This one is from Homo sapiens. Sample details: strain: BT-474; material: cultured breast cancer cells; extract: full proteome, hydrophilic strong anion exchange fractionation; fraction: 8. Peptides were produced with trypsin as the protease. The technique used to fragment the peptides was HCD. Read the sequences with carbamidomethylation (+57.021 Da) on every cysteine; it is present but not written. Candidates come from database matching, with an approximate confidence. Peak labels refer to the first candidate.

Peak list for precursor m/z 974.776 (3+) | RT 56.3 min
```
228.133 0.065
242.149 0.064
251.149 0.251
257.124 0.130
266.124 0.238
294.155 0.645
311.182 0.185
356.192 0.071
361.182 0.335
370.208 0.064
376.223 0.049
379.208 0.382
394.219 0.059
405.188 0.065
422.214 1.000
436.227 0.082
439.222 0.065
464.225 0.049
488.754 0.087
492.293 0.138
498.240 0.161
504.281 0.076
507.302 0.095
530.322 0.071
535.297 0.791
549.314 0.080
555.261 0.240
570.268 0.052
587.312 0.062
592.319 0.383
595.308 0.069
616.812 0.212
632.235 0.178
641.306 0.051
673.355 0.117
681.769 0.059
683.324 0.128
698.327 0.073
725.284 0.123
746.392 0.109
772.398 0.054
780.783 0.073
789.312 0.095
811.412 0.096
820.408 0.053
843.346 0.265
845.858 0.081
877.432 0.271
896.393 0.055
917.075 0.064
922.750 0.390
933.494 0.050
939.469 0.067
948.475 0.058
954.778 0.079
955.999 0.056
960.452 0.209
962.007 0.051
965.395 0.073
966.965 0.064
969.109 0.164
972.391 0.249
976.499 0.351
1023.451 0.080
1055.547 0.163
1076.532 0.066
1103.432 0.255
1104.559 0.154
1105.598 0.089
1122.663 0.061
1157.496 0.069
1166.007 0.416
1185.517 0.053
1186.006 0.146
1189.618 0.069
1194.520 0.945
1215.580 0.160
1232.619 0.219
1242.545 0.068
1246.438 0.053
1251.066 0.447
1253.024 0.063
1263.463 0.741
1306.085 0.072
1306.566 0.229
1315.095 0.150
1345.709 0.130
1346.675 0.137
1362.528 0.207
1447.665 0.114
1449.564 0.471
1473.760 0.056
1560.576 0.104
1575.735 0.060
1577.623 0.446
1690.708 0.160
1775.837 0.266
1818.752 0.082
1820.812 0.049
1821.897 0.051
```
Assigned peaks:
b3 422.214
y21^2 1194.520
b4 535.297
y10 1263.463
b2 294.155
y12 1449.564
y22^2 1251.066
y13 1577.623
y20^2 1166.007
y24^3 922.750
b5 592.319
internal HQI 379.208
b9 976.499
y3 361.182
b8 877.432
y7 843.346
y9 1103.432
y8 972.391
y5 555.261
internal HQ 266.124
y23-NH3^2 1306.566
b11 1232.619
b11^2 616.812
y11 1362.528
y10^2 632.235
parent-NH3^3 969.109
y4 498.240
b11-NH3 1215.580
y14 1690.708
b10 1104.559
y23^2 1315.095
y21-NH3^2 1186.006
internal QQ 257.124
b12 1345.709
y6 683.324
y12^2 725.284
b12^2 673.355
b7 746.392
a4 507.302
y13^2 789.312
b9^2 488.754
internal HQIG 436.227
y15 1818.752
y14^2 845.858
y17^2 1023.451
y16-NH3^2 965.395
y23-H2O^2 1306.085
internal VQQ 356.192
y20-NH3^2 1157.496
y22-NH3^2 1242.545
internal VQ 228.133
b3-NH3 405.188
b8^2 439.222
internal QQI 370.208
b17-H2O^2 966.965
internal QI 242.149
y11^2 681.769
a3 394.219
b13 1473.760
y21-H2O^2 1185.517
y10-NH3 1246.438
internal PGMVQQ 641.306
Peptide candidates: {"[Carbamyl]-IHQIGPGMVQQIQSVCMECQGHGER": "99%"}
Modifications: carbamylation on the N-terminus; Elemental formula: C118H192N40O39S4; Monoisotopic mass: 2921.3153 Da; Taxon: Homo sapiens; Precursor neutral mass: 2921.306 Da